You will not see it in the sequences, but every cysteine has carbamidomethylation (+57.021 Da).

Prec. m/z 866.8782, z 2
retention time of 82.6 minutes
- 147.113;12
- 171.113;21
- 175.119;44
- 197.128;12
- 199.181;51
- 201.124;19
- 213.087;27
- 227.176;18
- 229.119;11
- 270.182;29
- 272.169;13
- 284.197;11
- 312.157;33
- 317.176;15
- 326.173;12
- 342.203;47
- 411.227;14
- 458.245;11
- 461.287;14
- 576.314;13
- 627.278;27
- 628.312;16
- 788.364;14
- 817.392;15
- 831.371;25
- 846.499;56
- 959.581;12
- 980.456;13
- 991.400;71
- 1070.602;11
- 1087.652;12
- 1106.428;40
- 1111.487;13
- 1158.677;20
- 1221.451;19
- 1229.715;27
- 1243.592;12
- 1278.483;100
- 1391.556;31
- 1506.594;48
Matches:
#1 LIDLGDDCGFSYSDR [99%]
Modifications: only the fixed ones
Elemental formula: C73H109N19O28S
Calculated mass: 1731.7410 Da
Backbone bonds with an ion: 9 of 14
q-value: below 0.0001
Observed mass: 1731.742 Da
Fragment ions: int LG (171.113), y1 (175.119), a2 (199.181), int ID-CO (201.124), b2 (227.176), int ID (229.119), b3 (342.203), y5 (627.278), y7 (831.371), y8 (991.400), y9 (1106.428), y10 (1221.451), y11 (1278.483), y12 (1391.556), y13 (1506.594)

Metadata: Conditions of this sample: organism: Cuerna striata; material: spermatostyles (pooled from several males); extract: SDS-PAGE gel slice, in-gel tryptic digest; fraction: gel slice 3. Enzyme: trypsin. Instrument = Orbitrap Fusion Lumos.